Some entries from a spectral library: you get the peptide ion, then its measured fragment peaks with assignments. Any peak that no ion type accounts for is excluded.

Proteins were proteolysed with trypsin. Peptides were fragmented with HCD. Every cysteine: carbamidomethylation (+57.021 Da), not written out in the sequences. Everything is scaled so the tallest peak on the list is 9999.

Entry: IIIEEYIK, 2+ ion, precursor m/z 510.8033
BEGIN PEAKS
mass_to_charge = 129.102 h = 1196 label = y1-H2O
mass_to_charge = 130.086 h = 816 label = y1-NH3
mass_to_charge = 136.076 h = 5146 label = immonium Y
mass_to_charge = 147.113 h = 1935 label = y1
mass_to_charge = 199.181 h = 9999 label = a2
mass_to_charge = 215.139 h = 547 label = internal IE-CO
mass_to_charge = 227.176 h = 2065 label = b2
mass_to_charge = 243.135 h = 550 label = internal IE
mass_to_charge = 260.196 h = 905 label = y2
mass_to_charge = 265.119 h = 350 label = internal EY-CO
mass_to_charge = 293.113 h = 565 label = internal EY
mass_to_charge = 372.177 h = 582 label = internal IEE
mass_to_charge = 423.269 h = 377 label = y3
mass_to_charge = 552.306 h = 629 label = y4
mass_to_charge = 681.345 h = 1119 label = y5
mass_to_charge = 794.438 h = 4628 label = y6
mass_to_charge = 907.522 h = 954 label = y7
END PEAKS
Conf.: 99%